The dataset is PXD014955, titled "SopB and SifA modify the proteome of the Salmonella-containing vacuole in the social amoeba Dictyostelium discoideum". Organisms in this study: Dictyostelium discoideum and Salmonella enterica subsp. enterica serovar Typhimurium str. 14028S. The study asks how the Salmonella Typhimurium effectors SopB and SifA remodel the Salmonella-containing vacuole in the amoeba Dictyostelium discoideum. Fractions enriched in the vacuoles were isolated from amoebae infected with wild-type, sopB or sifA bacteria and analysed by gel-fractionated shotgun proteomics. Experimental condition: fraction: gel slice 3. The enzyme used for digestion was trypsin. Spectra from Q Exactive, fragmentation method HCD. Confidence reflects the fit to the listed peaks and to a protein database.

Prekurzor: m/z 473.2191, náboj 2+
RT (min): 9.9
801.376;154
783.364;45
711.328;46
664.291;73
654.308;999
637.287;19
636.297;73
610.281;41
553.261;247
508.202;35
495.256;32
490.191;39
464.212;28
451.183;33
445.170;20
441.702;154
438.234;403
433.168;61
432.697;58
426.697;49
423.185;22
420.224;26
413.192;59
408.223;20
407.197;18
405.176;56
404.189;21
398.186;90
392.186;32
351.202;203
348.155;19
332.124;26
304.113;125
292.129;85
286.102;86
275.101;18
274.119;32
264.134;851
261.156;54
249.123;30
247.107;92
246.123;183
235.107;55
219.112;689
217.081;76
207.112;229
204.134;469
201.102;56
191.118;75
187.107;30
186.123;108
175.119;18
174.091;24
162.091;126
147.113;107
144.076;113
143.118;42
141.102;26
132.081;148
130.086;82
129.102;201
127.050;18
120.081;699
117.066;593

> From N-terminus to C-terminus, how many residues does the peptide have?
8 residues.

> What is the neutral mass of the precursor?
It comes to 944.424 Da, via (m/z − 1.00728) × 2.

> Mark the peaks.
a1 = 117.066, Imm-F = 120.081, y1-H2O = 129.102, y1-NH3 = 130.086, y1 = 147.113, y2-H2O = 186.123, y2-NH3 = 187.107, y2 = 204.134, int SF-CO = 207.112, int TD = 217.081, int SF = 235.107, int FT = 249.123, a2 = 264.134, b2-H2O = 274.119, int TDS-H2O = 286.102, b2 = 292.129, int TDS = 304.113, y3 = 351.202, y7-H2O^2 = 392.186, y4-H2O = 420.224, y4 = 438.234, int FTDS = 451.183, precursor-H2O^2 = 464.212, b4-H2O = 490.191, b4 = 508.202, y5 = 553.261, y6-H2O = 636.297, y6-NH3 = 637.287, y6 = 654.308, y7-H2O = 783.364, y7 = 801.376

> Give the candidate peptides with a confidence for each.
(+57.02)-SFTDSFGK
Chance of being right: 90%